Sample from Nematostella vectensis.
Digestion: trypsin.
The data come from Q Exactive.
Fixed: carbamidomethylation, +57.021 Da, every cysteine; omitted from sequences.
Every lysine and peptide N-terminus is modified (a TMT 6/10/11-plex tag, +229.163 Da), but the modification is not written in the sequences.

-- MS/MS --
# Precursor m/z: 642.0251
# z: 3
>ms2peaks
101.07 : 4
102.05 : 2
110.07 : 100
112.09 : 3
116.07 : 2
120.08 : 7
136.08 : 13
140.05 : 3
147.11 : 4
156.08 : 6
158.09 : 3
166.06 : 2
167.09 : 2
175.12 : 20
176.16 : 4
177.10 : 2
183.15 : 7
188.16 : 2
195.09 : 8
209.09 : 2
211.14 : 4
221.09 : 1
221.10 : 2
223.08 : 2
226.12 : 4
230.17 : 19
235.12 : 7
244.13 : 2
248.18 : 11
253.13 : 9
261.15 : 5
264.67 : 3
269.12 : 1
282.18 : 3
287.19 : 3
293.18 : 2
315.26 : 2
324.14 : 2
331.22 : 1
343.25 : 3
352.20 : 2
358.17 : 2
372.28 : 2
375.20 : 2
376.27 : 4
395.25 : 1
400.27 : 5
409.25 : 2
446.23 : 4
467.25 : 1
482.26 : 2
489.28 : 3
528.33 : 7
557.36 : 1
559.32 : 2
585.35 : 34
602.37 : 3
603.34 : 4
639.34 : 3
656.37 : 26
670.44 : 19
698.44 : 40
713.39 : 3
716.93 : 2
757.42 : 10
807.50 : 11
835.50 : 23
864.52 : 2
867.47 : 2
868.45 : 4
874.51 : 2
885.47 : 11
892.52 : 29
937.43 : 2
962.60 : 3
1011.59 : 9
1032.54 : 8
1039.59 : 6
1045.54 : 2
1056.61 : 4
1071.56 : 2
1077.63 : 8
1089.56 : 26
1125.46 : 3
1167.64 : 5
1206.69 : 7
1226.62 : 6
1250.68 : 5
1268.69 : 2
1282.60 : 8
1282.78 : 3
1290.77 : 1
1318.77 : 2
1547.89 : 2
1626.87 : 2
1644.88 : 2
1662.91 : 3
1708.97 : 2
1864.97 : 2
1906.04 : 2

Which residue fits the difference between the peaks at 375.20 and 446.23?
Subtraction gives 71.03, which matches the residue mass of alanine (A) (71.04).

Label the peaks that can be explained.
175.12: y1 +R
375.20: y3 +AE
446.23: y4 +A
559.32: y5 +L
656.37: y6 +P
757.42: y7 +T
885.47: y8 +Q
1032.54: y9 +F
1089.56: y10 +G
1226.62: y11 +H
287.19: b1 +G
400.27: b2 +L
528.33: b3 +Q
585.35: b4 +G
698.44: b5 +L
835.50: b6 +H
892.52: b7 +G
1039.59: b8 +F
1167.64: b9 +Q
1268.69: b10 +T
158.09: y1-NH3
358.17: y3-NH3
639.34: y6-NH3
867.47: y8-H2O
868.45: y8-NH3
1071.56: y10-H2O
409.25: b6-H2O++
874.51: b7-H2O
1250.68: b10-H2O
372.28: a2
557.36: a4
670.44: a5
807.50: a6
864.52: a7
1011.59: a8
167.09: int(HG-CO)
183.15: int(PL-CO)
195.09: int(HG)
211.14: int(PL)
282.18: int(PLA)
482.26: int(PLAAE)
101.07: Q immonium
102.05: E immonium
110.07: H immonium
112.09: R-NH3 immonium
120.08: F immonium
230.17: whole tag

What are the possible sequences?
GLQGLHGFQTPLAAER
Match confidence: 99%
Lower-ranked matches: none

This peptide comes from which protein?
Calponin-homology (CH) domain-containing protein (NEMVEDRAFT_v1g211305, A7SF38), residues 1411 to 1426.

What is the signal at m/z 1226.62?
The signal at m/z 1226.62 is annotated y11: the last 11 residues (HGFQTPLAAER), charge 1+.